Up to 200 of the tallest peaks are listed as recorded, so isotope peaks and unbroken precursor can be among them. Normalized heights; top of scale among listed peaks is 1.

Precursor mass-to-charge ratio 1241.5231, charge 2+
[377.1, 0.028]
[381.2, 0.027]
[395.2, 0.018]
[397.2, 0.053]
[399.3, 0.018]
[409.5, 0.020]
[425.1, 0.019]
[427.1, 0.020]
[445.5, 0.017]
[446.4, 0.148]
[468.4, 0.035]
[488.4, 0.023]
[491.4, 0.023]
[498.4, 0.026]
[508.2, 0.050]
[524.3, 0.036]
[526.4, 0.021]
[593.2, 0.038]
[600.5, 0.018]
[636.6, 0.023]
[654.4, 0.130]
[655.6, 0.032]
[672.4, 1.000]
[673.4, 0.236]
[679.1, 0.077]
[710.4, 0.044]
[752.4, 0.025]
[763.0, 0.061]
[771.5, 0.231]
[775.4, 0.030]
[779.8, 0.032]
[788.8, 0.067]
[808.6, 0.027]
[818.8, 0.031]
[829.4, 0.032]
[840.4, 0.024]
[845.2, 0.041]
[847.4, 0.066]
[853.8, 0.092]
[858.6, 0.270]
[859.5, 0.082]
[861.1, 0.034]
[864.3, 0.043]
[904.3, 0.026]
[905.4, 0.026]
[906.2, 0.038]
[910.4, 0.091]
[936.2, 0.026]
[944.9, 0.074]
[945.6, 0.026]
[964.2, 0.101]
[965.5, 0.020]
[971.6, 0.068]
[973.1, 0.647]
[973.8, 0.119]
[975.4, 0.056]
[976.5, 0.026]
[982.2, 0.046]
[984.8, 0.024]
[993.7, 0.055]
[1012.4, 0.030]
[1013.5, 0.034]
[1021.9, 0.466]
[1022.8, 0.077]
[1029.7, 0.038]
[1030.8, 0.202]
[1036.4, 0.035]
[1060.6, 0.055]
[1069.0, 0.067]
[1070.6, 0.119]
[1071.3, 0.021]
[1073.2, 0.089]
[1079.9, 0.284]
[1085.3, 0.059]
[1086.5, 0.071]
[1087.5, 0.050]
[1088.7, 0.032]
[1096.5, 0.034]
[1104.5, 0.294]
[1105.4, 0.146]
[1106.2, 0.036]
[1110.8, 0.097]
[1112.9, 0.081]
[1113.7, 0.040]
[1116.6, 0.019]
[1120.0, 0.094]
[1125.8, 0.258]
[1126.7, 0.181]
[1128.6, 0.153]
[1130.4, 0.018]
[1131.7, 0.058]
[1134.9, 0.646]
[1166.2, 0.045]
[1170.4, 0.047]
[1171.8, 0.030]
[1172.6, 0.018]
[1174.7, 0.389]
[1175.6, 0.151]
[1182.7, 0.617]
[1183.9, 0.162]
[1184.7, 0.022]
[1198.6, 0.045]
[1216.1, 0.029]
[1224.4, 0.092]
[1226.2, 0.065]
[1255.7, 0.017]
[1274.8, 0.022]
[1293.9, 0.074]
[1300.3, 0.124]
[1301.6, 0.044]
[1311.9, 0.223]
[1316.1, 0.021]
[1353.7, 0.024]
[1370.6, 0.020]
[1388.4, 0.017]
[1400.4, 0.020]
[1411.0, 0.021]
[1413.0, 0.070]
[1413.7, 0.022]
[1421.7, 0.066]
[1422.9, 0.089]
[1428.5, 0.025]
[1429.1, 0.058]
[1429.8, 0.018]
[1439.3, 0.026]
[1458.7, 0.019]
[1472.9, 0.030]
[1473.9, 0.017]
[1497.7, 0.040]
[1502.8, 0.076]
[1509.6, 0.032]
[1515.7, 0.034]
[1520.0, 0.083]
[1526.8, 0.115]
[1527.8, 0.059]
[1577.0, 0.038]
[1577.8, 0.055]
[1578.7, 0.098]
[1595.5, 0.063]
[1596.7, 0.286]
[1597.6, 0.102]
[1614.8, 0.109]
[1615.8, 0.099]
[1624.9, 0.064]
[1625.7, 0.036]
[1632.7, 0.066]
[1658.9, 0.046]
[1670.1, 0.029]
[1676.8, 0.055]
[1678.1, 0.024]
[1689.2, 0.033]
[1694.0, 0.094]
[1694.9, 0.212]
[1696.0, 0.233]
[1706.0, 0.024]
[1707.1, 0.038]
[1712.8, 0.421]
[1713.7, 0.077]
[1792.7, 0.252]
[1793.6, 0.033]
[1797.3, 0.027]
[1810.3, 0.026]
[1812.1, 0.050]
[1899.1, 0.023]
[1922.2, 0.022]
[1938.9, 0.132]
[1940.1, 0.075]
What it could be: {"[Acetyl]-S[Phospho]DDGS[Phospho]IEHQEPNLSVPEVVTK": "very strong"}
Error: -1.3 ppm
Share of listed intensity explained: 46%
Bond coverage: 12 of 20
Stretches of unproven order: S1-D2, G4-S5, H8-Q9, P11-N12, P16-E17, V18-K21
Ion assignments:
ion	m/z
y4	446.4
y6 +PE	672.4
y7 +V	771.5
y8 +S	858.6
y9 +L	971.6
y11 +PN	1182.7
y12 +E	1311.9
y14 +HQ	1577.0
y15 +E	1706.0
y15^2	853.8
y16^2 +I	910.4
y18^2 +GS[Phospho]	1021.9
y19^2 +D	1079.9
b10	1300.3
y6-H2O	654.4
y13-NH3	1422.9
y18-H3PO4^2	973.1
y19-H3PO4^2	1030.8
y19-H2O^2	1070.6
b4-H3PO4	399.3
b12-H3PO4	1413.7
b13-H3PO4	1526.8
b15-H3PO4	1712.8
b15-H2O	1792.7
b17-H3PO4	1938.9
a13	1596.7
y6 iso1	673.4
y8 iso1	859.5
y11 iso1	1183.9
b13-H3PO4 iso1	1527.8
b15-H3PO4 iso1	1713.7
b17-H3PO4 iso1	1940.1

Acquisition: Sample details: organism: Chlamydomonas reinhardtii; material: cells; genotype: tar1-1 mutant; medium: photoautotrophic, nitrogen-deficient, air with 5% CO2. Protein digestion was performed with trypsin. Which instrument? LTQ Orbitrap. Fragment masses are of low resolution, good to about 0.5 m/z.